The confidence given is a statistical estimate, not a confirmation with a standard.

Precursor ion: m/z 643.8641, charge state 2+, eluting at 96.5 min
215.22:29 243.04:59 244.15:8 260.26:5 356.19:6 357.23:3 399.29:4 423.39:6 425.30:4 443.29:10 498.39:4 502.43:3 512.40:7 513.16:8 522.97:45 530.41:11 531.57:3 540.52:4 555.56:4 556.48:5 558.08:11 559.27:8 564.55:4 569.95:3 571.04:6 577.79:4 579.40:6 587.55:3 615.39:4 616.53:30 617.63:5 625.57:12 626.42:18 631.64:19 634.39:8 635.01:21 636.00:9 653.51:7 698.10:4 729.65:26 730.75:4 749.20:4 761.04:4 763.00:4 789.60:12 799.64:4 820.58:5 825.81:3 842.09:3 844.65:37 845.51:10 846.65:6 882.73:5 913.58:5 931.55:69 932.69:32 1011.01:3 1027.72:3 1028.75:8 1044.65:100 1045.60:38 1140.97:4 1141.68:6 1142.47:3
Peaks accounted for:
260.26: y2 +LK
502.43: y4 +EL
616.53: y5 +N
729.65: y6 +L
844.65: y7 +D
931.55: y8 +S
1044.65: y9 +I
522.97: y9^2
587.55: y10^2 +E
243.04: b2 +LE
443.29: b4 +IS
558.08: b5 +D
913.58: y8-H2O
425.30: b4-H2O
653.51: b6-H2O
215.22: a2
530.41: a5
635.01: p-H2O^2
617.63: y5 13C
730.75: y6 13C
845.51: y7 13C
932.69: y8 13C
1045.60: y9 13C
Likeliest peptide: LEISDLNELLK
Estimated confidence: near certain, 99%
Mods: none
Calculated monoisotopic mass: 1285.7129 Da
Error: +0.6 ppm
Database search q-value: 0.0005
From protein: Large ribosomal subunit protein bL12m (MRPL12, P52815)
Protein's organism: Homo sapiens
Neutral mass: 1285.714 Da
Residues the ladder does not order: E8-L9, L10-K11

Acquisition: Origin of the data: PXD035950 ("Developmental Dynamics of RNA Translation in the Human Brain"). Source organism: Homo sapiens. Enzymatic digestion was performed using trypsin. Mass spectrometer LTQ Orbitrap Velos, fragmentation CID. Fragments were measured at unit resolution, so match them within 0.5 m/z.